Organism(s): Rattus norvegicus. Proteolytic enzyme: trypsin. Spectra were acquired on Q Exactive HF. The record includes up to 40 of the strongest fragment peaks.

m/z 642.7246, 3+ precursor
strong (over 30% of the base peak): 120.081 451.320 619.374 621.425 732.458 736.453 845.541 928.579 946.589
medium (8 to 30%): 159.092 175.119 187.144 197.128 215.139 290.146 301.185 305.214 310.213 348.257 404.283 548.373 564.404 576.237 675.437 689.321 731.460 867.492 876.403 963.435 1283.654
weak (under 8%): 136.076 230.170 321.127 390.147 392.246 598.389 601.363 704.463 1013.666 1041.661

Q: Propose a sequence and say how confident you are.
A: [+304.2071]-VSQLLTLMDGLK[+304.2071] (near certain, 99%)

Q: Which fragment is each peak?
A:
  732.46 b4
  451.32 y1
  619.37 b3
  928.58 b6-H2O
  946.59 b6
  736.45 y4
  621.43 y3
  845.54 b5
  867.49 y5
  404.28 b1
  564.40 y2
  305.21 tag ion
  215.14 int LT
  197.13 int LT-H2O
  187.14 int LT-CO
  1041.66 b7-H2O
  601.36 b3-H2O
  704.46 a4

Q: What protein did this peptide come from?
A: Transitional endoplasmic reticulum ATPase (Vcp, P46462), residues 325 to 336.

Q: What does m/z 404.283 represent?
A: The ion observed at m/z 404.283 is b1. It represents the first residue (V), charge 1+.